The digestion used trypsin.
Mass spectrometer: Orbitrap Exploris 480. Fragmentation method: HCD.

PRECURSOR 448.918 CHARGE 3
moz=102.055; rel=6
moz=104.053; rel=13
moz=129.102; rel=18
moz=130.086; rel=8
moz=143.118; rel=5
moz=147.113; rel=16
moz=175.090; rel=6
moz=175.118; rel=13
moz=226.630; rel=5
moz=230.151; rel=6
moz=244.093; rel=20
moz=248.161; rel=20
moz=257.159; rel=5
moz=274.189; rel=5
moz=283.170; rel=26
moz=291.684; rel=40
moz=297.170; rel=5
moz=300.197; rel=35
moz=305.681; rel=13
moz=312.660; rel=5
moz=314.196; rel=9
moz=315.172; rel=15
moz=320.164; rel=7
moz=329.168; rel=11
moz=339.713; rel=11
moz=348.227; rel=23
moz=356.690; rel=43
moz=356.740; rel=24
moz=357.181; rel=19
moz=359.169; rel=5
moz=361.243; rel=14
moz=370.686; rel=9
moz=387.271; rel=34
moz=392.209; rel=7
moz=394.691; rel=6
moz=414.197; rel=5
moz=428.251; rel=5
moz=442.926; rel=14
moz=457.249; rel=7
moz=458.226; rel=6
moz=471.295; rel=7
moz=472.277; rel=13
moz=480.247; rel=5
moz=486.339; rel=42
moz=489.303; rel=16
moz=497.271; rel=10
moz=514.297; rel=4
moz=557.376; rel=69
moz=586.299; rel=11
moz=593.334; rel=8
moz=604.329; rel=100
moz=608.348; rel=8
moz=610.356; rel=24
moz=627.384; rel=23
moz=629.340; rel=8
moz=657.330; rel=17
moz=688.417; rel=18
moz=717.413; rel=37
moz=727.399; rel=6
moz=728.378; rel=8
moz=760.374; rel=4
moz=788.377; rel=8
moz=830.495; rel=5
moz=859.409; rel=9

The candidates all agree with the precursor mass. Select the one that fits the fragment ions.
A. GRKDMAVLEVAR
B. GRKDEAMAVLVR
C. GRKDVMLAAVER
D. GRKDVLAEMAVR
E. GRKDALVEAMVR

Selected: B, GRKDEAMAVLVR. Count of matched b and y ions: 2 for A, 13 for B, 2 for C, 3 for D and 3 for E.

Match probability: 0.99
Annotated peaks: y1 at 175.118, y2 at 274.189, y3 at 387.271, y4 at 486.339, y5 at 557.376, y6 at 688.417, b4 at 457.249, b5 at 586.299, b6 at 657.330, b6^2 at 329.168, b7 at 788.377, b7^2 at 394.691, b8 at 859.409, y2-17 at 257.159, b6-18^2 at 320.164, a6 at 629.340, a7 at 760.374, Imm-E at 102.055, Imm-M at 104.053
Probably mixed in: KKEQLIDQLTK (3+), giving y1 at 147.113, y2 at 248.161, y3 at 361.243, y4 at 489.303, b4 at 514.297, y5 at 604.329, b5 at 627.384, y6 at 717.413, y7 at 830.495